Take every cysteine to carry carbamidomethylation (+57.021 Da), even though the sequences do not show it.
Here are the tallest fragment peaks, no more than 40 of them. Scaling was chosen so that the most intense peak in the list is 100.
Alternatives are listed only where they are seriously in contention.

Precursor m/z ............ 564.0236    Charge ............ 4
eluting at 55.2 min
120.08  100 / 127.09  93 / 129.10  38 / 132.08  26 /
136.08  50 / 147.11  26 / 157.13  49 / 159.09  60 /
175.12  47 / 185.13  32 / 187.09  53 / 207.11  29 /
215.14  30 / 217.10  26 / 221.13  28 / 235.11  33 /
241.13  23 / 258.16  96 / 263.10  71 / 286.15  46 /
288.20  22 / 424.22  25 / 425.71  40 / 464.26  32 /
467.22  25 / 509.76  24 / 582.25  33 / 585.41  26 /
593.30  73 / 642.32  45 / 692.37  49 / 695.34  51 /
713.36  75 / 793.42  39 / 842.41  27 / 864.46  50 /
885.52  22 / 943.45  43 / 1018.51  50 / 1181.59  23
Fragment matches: 120.08 -> F immonium | 129.10 -> y1-H2O | 136.08 -> Y immonium | 147.11 -> y1 | 159.09 -> W immonium | 258.16 -> a2 | 286.15 -> b2 | 424.22 -> y4 | 425.71 -> y8^2 | 509.76 -> y10^2 | 642.32 -> y6 | 713.36 -> y7 | 1018.51 -> y10
Candidate: VWVNCYHLYPAHAAFGGYK
Estimated confidence: fairly confident, 90%
Chemical formula: C108H145N27O25S; Calculated monoisotopic mass: 2252.0626 Da; Error: +1.2 ppm; Bond coverage: 7 of 18; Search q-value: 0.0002

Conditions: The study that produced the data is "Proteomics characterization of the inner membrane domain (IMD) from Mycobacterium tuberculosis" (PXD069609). Organism(s): Mycobacterium tuberculosis TBR27. Conditions of this sample: material: inner membrane domain fraction; medium: Middlebrook 7H9 with OADC. Digestion enzyme: trypsin. Mass spectrometer used: Q Exactive.